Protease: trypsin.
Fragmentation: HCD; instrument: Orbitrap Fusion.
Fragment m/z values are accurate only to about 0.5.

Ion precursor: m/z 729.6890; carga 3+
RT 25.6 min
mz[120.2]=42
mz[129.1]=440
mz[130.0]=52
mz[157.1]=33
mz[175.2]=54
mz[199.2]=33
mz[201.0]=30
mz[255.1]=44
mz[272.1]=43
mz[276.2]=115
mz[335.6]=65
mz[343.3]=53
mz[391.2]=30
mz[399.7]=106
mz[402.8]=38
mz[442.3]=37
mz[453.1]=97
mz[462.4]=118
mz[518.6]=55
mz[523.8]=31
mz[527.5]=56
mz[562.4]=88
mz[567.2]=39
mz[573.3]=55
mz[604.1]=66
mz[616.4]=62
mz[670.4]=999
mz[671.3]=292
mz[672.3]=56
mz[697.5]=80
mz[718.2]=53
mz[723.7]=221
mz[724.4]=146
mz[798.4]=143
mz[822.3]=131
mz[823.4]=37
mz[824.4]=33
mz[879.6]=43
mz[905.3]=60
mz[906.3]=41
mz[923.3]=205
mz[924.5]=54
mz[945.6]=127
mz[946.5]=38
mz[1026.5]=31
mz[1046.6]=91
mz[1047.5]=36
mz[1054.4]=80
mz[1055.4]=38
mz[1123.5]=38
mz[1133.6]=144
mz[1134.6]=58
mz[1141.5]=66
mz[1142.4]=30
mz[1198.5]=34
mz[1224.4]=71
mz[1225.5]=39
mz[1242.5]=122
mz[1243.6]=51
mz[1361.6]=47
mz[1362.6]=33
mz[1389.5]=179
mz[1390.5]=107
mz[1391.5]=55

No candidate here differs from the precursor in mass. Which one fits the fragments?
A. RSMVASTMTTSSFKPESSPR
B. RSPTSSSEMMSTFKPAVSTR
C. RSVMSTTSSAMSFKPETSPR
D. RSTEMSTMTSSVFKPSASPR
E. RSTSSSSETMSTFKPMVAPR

E. Counting the matched b and y ions gives 4 for A, 8 for B, 4 for C, 7 for D and 22 for E.

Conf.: confident, 99%
Fragment assignments:
m/z 120.2: Imm-F
m/z 129.1: a1
m/z 157.1: y1-H2O
m/z 175.2: y1
m/z 255.1: y2-NH3
m/z 272.1: y2
m/z 335.6: y6++
m/z 343.3: y3
m/z 399.7: y7++
m/z 442.3: y4
m/z 462.4: b9++
m/z 523.8: y9++
m/z 562.4: b11-H2O++
m/z 567.2: y10++
m/z 573.3: y5
m/z 670.4: y6
m/z 671.3: y6 isotope
m/z 723.7: parent-H2O+++
m/z 798.4: y7
m/z 822.3: b8
m/z 823.4: b8 isotope
m/z 905.3: b9-H2O
m/z 923.3: b9
m/z 924.5: b9 isotope
m/z 945.6: y8
m/z 946.5: y8 isotope
m/z 1046.6: y9
m/z 1047.5: y9 isotope
m/z 1054.4: b10
m/z 1055.4: b10 isotope
m/z 1123.5: b11-H2O
m/z 1133.6: y10
m/z 1134.6: y10 isotope
m/z 1141.5: b11
m/z 1142.4: b11 isotope
m/z 1224.4: b12-H2O
m/z 1242.5: b12
m/z 1243.6: b12 isotope
m/z 1389.5: b13
m/z 1390.5: b13 isotope